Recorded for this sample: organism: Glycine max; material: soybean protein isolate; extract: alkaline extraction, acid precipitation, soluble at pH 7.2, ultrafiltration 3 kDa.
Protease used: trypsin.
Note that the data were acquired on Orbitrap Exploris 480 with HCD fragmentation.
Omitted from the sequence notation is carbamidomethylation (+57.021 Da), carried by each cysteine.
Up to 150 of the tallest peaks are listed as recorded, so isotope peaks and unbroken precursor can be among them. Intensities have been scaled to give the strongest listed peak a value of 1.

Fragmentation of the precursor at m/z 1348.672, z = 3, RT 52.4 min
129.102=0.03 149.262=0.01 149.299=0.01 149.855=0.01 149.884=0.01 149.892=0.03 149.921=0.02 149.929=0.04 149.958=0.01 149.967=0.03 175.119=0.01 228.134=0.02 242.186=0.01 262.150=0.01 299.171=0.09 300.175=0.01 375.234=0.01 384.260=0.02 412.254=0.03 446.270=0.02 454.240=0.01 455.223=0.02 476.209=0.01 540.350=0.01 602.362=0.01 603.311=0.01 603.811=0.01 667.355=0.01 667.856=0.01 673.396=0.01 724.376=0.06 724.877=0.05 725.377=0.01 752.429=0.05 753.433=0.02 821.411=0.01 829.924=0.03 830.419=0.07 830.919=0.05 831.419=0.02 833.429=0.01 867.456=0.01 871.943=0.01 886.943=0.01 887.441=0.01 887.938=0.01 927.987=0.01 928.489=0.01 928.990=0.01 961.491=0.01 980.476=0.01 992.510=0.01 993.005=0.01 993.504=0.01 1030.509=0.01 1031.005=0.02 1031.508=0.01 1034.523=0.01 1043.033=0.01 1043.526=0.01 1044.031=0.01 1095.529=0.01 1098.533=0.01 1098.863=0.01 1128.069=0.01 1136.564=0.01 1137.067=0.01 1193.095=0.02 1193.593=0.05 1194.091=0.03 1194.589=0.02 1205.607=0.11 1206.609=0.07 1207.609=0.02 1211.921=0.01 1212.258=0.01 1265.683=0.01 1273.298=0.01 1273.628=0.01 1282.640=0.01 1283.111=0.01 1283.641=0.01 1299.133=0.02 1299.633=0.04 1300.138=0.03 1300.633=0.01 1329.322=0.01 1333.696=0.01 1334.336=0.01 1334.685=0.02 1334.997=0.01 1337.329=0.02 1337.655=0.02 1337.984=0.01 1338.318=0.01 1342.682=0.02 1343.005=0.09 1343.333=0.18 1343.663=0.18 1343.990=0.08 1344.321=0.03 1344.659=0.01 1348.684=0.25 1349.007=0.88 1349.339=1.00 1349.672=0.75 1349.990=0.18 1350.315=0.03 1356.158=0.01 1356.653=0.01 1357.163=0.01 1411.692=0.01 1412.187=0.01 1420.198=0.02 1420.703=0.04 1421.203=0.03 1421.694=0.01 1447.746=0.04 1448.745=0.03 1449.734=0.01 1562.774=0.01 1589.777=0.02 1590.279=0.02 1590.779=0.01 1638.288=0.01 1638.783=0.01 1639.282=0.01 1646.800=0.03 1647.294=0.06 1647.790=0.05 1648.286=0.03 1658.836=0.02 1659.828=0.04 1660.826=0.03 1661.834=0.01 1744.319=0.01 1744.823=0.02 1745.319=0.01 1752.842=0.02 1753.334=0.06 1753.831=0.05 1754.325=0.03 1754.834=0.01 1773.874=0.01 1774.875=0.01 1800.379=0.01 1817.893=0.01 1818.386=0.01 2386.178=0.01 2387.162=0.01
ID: LNALKPDNRIESEGGFIETWNPN[Deamidated]NKPFQCAGVALSR - 95%
Molecular formula: C177H275N51O56S
Calculated mass: 4042.9959 Da
Explained intensity: 41%
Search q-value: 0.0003
Observed mass: 4042.994 Da
What each peak is: 175.119 y1, 262.150 y2, 375.234 y3, 446.270 y4, 602.362 y6, 673.396 y7, 833.429 y8, 961.491 y9, 1205.607 y11, 603.311 y11^2, 1333.696 y12, 667.355 y12^2, 1447.746 y13, 724.376 y13^2, 1562.774 y14, 1659.828 y15, 830.419 y15^2, 1773.874 y16, 887.441 y16^2, 980.476 y17^2, 1031.005 y18^2, 1095.529 y19^2, 1589.777 y28^2, 1646.800 y29^2, 1752.842 y31^2, 228.134 b2, 299.171 b3, 412.254 b4, 540.350 b5, 752.429 b7, 927.987 b17^2, 992.510 b18^2, 1043.033 b19^2, 1193.095 b21^2, 1299.133 b23^2, 1356.158 b24^2, 1420.198 b25^2, 821.411 y15-H2O^2, 1638.288 y29-NH3^2, 1744.319 y31-NH3^2, 1034.523 b19-NH3^2, 1411.692 b25-NH3^2, 384.260 a4, 1343.005 parent-NH3^3, 242.186 int. LK, 455.223 int. KPDN, 300.175 b3+i, 603.811 y11^2+i, 667.856 y12^2+i, 724.877 y13^2+i, 725.377 y13^2+2i, 753.433 b7+i, 830.919 y15^2+i, 831.419 y15^2+2i, 887.938 y16^2+i, 928.489 b17^2+i, 928.990 b17^2+2i, 993.005 b18^2+i, 993.504 b18^2+2i, 1031.508 y18^2+i, 1043.526 b19^2+i, 1044.031 b19^2+2i, 1193.593 b21^2+i, 1194.091 b21^2+2i, 1194.589 b21^2+3i, 1206.609 y11+i, 1207.609 y11+2i, 1299.633 b23^2+i, 1300.138 b23^2+2i, 1300.633 b23^2+3i, 1343.333 parent-NH3^3+i, 1343.663 parent-NH3^3+2i, 1343.990 parent-NH3^3+3i, 1356.653 b24^2+i, 1357.163 b24^2+2i, 1412.187 b25-NH3^2+i, 1420.703 b25^2+i, 1421.203 b25^2+2i, 1421.694 b25^2+3i, 1448.745 y13+i, 1590.279 y28^2+i, 1590.779 y28^2+2i, 1638.783 y29-NH3^2+i, 1639.282 y29-NH3^2+2i, 1647.294 y29^2+i, 1647.790 y29^2+2i, 1648.286 y29^2+3i, 1660.826 y15+i, 1661.834 y15+2i, 1744.823 y31-NH3^2+i, 1745.319 y31-NH3^2+2i, 1753.334 y31^2+i, 1753.831 y31^2+2i, 1754.325 y31^2+3i, 1774.875 y16+i